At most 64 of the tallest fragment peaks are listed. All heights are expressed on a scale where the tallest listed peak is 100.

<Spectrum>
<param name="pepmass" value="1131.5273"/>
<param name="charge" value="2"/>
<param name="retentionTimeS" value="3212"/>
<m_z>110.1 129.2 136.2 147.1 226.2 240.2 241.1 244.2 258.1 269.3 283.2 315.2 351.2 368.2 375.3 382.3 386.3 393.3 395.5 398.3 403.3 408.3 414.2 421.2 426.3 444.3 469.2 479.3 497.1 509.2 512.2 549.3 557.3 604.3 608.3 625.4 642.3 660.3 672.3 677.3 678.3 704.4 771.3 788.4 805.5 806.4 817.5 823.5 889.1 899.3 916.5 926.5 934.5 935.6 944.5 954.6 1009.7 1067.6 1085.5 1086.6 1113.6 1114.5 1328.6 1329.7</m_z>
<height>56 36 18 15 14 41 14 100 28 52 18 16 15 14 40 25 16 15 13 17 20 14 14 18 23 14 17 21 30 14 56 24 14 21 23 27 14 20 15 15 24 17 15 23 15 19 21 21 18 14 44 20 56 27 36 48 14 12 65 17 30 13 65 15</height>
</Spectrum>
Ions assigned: 147.1: y1, 244.2: y2, 375.3: y3, 512.2: y4, 625.4: y5, 1328.6: y11, 258.1: b2, 315.2: b3, 444.3: b4, 678.3: b6, 806.4: b7, 934.5: b8, 944.5: b16++, 129.2: y1-H2O, 226.2: y2-H2O, 608.3: y5-NH3, 240.2: b2-H2O, 426.3: b4-H2O, 660.3: b6-H2O, 788.4: b7-H2O, 916.5: b8-H2O, 110.1: imm. H, 136.2: imm. Y, 935.6: b8 isotope, 1329.7: y11 isotope
Peptide candidates:
1. EKGEAYQQPGQYEEIHMPK [99%]
Modifications: none; Theoretical neutral mass: 2261.0423 Da; Mass error: -1.0 ppm; Explained intensity: 51%; Backbone bonds with an ion: 11 of 18; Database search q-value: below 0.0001; Precursor neutral mass: 2261.040 Da; Order taken from the database: E1-K2, A5-Y6, P9-E14

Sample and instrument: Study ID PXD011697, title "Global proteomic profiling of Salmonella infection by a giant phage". Sample conditions: organism: Salmonella enterica serovar Typhimurium; material: cells; medium: M9CA medium with glucose. Proteolytic enzyme: trypsin. Analysis was carried out on Orbitrap Fusion Lumos. Fragment m/z values are accurate only to about 0.5.